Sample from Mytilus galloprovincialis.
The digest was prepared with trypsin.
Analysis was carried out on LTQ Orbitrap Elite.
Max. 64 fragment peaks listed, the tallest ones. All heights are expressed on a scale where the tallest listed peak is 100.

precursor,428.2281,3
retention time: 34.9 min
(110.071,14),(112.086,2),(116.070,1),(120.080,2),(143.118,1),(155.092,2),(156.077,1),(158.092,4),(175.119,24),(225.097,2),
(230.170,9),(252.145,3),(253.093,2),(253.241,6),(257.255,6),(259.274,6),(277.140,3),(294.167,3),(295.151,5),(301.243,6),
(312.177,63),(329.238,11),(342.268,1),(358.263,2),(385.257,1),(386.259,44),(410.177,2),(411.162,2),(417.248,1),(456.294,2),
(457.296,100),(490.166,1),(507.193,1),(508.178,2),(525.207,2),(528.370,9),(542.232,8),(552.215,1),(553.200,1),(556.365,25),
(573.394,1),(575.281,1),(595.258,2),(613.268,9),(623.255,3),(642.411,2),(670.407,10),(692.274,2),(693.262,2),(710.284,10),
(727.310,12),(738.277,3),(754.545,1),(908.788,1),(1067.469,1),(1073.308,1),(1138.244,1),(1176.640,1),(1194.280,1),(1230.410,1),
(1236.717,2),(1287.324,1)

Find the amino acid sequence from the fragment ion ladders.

The precursor appears at m/z 428.2281 with charge 3+; its neutral mass is 1281.662 Da.

In the y series, reading runs from the C-terminus and begins at water plus a proton (19.018):
y1 175.119: +156.101 = R
y2 312.177: +137.058 = H
y4 542.232: +230.055 = perhaps D + D
y5 613.268: +71.036 = A
y6 727.310: +114.042 = N
Difference between MH+ and the last y ion: 555.36 = residues left unassigned

The b ladder begins at 1.007 (a proton) and is read from the N-terminus:
b1 329.238: +328.231 = V with the terminal +229.16
b2 386.259: +57.021 = G
b3 457.296: +71.037 = A
b4 556.365: +99.069 = V
b5 670.407: +114.042 = N

Partial sequence: (tmt)-VGAVNA<gap 230.055>HR.

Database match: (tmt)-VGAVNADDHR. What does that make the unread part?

230.055 Da is DD, whose residues add up to 230.054.
Whole peptide: calculated 1281.663 Da, measured 1281.662.

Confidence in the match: very high, 99%
Identified fragments: Imm-H (110.071) | Imm-R-NH3 (112.086) | y1-NH3 (158.092) | y1 (175.119) | internal DH-CO (225.097) | cleaved tag (230.170) | internal DH (253.093) | y2-H2O (294.167) | y2-NH3 (295.151) | a1 (301.243) | y2 (312.177) | b1 (329.238) | a2 (358.263) | b2 (386.259) | y3-NH3 (410.177) | b3 (457.296) | y4-NH3 (525.207) | a4 (528.370) | y4 (542.232) | b4 (556.365) | y5-H2O (595.258) | y5 (613.268) | a5 (642.411) | b5 (670.407) | y6-NH3 (710.284) | y6 (727.310)